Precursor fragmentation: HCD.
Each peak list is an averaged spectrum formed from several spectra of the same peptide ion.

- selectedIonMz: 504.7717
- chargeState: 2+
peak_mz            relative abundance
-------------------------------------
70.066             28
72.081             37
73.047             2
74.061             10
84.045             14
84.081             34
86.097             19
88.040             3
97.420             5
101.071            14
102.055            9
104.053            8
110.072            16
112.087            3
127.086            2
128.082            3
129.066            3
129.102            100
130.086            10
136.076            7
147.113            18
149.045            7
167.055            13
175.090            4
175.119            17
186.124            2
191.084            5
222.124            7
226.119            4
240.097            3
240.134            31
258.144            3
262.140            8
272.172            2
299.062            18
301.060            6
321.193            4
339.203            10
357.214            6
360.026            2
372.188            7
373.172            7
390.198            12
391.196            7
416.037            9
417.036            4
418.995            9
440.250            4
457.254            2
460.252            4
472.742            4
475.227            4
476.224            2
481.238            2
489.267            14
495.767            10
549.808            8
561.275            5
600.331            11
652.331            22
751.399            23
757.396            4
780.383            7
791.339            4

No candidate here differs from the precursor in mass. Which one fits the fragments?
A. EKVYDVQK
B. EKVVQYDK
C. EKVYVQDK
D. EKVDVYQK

Answer: C

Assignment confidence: 99%
Peak identities:
mz,ion
129.102,y1-18
72.081,V immonium
84.081,K-17 immonium
240.134,b2-18
751.399,y6
652.331,y5
147.113,y1
84.045,E-18 immonium
101.071,Q immonium
489.267,y4
390.198,y3
339.203,b3-18
130.086,y1-17
495.767,p-18^2
102.055,a1
262.140,y2
136.076,Y immonium
391.196,internal YVQ
373.172,y3-17
372.188,y3-18
357.214,b3
440.250,y7^2
258.144,b2
88.040,D immonium